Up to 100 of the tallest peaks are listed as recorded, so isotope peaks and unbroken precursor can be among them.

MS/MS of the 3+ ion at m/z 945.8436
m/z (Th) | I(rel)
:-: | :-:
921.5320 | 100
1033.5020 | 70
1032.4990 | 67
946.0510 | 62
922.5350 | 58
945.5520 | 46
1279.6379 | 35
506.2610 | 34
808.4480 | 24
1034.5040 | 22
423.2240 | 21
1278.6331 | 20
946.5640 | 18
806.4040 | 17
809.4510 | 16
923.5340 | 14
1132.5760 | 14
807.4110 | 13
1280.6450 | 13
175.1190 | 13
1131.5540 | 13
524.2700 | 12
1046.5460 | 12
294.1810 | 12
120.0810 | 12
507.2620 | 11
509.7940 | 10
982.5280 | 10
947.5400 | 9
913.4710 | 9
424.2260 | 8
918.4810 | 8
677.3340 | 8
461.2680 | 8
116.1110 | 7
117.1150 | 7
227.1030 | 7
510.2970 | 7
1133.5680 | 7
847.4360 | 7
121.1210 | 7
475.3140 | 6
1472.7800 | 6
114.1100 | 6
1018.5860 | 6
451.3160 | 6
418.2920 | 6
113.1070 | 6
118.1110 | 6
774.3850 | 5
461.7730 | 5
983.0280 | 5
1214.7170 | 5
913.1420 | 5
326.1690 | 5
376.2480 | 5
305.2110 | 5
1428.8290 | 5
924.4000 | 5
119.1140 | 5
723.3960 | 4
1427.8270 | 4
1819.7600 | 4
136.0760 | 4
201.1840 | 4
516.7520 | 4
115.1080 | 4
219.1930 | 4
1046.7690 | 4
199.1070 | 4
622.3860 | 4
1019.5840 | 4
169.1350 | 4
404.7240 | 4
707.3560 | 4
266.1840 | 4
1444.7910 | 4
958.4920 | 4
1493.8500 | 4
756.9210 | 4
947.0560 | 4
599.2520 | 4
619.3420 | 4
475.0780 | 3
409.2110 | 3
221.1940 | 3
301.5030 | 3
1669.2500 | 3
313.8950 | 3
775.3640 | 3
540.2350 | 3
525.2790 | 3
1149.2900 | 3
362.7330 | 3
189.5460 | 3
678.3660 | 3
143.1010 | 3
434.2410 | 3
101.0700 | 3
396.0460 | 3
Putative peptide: [+304.2054]-AVFGELPPVETIFVPEPELYER
How sure: 99%
Precursor error: +1.4 ppm
Share of listed intensity explained: 54%
Backbone bonds with an ion: 13 of 21
Protein: Uncharacterized protein (PTTT1_LOCUS9340, A0A8J9S465)
Taxon: Phaeodactylum tricornutum
Observed mass: 2834.509 Da
Order not fixed by the main ion series: G4-E5, P8-V9, E10-T11, P15-E16, P17-E21
Fragment ions: {"113.1070": "reporter", "114.1100": "reporter", "115.1080": "reporter", "116.1110": "reporter", "117.1150": "reporter", "118.1110": "reporter", "119.1140": "reporter", "121.1210": "reporter", "136.0760": "immonium Y", "175.1190": "y1", "294.1810": "internal PPV", "305.2110": "cleaved tag", "326.1690": "internal PVE", "376.2480": "b1", "423.2240": "internal PPVE", "424.2260": "internal PPVE isotope", "475.3140": "b2", "516.7520": "y8^2", "524.2700": "internal PPVET", "622.3860": "b3", "806.4040": "y6", "807.4110": "y6 isotope", "808.4480": "b5", "809.4510": "b5 isotope", "921.5320": "b6", "922.5350": "b6 isotope", "923.5340": "b6 2nd isotope", "1018.5860": "b7", "1019.5840": "b7 isotope", "1032.4990": "y8", "1033.5020": "y8 isotope", "1034.5040": "y8 2nd isotope", "1131.5540": "y9", "1214.7170": "b9", "1278.6331": "y10", "1444.7910": "b11"}

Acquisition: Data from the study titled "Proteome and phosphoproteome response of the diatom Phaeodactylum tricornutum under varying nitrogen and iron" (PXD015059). Sample organism: Phaeodactylum tricornutum. Sample details: material: cells. The sample was digested using trypsin. Instrument used: LTQ Orbitrap Velos.